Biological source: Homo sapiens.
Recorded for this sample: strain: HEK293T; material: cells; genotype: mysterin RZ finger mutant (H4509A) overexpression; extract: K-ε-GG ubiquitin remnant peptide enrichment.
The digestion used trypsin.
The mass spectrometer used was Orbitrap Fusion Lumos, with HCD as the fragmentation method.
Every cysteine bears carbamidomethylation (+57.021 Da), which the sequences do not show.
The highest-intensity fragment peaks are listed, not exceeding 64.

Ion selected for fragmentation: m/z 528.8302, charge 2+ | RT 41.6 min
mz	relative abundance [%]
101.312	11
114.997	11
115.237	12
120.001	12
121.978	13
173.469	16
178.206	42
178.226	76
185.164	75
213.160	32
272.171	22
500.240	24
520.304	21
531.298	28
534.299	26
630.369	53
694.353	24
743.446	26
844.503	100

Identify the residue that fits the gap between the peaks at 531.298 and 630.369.
It works out to 99.071, which fits valine (V) (residue mass 99.068).

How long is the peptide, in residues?
8 residues in total.

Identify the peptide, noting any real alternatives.
VITLVK[GG]NR
Reliability: very strong

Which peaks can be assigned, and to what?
{"185.164": "a(2)", "213.160": "b(2)", "531.298": "y(3)", "630.369": "y(4)", "743.446": "y(5)", "844.503": "y(6)"}

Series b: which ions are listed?
b2.